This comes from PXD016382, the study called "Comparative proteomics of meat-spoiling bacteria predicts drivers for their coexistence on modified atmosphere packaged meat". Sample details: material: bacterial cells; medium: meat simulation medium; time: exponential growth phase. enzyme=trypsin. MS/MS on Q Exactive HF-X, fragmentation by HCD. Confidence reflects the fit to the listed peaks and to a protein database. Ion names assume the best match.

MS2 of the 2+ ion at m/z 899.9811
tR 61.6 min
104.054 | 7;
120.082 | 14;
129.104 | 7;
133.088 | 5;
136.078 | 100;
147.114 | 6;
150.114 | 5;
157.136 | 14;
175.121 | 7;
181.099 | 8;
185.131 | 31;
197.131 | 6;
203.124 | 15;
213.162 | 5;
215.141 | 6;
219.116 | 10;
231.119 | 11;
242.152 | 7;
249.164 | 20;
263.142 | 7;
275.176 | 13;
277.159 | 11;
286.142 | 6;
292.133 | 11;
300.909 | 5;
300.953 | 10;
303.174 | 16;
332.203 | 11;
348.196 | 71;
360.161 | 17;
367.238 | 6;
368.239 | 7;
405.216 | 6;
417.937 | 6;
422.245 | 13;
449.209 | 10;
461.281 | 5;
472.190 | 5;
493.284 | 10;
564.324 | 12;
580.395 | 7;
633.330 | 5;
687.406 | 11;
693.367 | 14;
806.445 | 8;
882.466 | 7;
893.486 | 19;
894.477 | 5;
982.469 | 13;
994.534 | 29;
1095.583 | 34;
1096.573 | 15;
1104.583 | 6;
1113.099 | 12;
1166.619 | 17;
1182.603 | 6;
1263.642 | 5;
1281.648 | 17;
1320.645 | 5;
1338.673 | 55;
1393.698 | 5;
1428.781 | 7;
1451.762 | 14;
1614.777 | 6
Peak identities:
147.11: y1
275.18: y3
422.25: y4
493.28: y5
564.32: y6
693.37: y7
806.45: y8
893.49: y9
994.53: y10
1095.58: y11
1166.62: y12
1281.65: y13
1338.67: y14
1451.76: y15
185.13: b2
348.20: b3
461.28: b4
633.33: b6
129.10: y1-H2O
405.22: y4-NH3
1263.64: y13-H2O
157.14: a2
219.12: internal AF
249.16: internal LY-CO
277.16: internal LY
286.14: internal LGD
449.21: internal YLGD
120.08: Imm-F
136.08: Imm-Y
Possible peptides:
1) ALYLGDATTSIEAAFGAK 99%
Chemical formula: C81H127N19O27
Calculated mass: 1797.9149 Da
Share of listed intensity explained: 67%
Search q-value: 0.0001
Protein's organism: Leuconostoc gasicomitatum
Measured neutral mass: 1797.948 Da
Order not fixed by the main ion series: A1-L2, G16-A17